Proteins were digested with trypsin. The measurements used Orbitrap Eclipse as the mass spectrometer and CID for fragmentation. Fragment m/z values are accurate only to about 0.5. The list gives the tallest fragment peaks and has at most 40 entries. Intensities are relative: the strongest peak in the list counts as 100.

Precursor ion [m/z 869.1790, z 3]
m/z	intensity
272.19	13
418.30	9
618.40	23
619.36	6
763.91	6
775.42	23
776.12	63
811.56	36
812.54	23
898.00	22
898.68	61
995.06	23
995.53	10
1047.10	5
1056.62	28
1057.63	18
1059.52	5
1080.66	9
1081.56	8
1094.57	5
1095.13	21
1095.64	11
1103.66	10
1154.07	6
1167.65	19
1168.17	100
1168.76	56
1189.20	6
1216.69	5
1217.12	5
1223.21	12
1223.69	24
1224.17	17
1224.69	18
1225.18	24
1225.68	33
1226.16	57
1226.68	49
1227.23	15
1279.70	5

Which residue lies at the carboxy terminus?
Residue: arginine (R).

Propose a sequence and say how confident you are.
(tmtpro)-LAEPLLDVTIRPGDALLLEPR - 0.99

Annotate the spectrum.
272.19 is y2; 418.30 is b1; 618.40 is b3; 619.36 is b3 M+1; 763.91 is b11(2+); 775.42 is y14(2+); 811.56 is y7; 812.54 is y7 M+1; 898.00 is b14(2+); 995.06 is y18(2+); 1047.10 is b17(2+); 1056.62 is b7; 1057.63 is b7 M+1; 1059.52 is y19(2+); 1080.66 is y10; 1081.56 is y10 M+1; 1103.66 is b18(2+); 1168.17 is b19(2+); 1216.69 is b20(2+)

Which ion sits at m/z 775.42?
m/z 775.42 corresponds to y14(2+), i.e. the last 14 residues (VTIRPGDALLLEPR), charge 2+.

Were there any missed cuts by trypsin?
None were missed.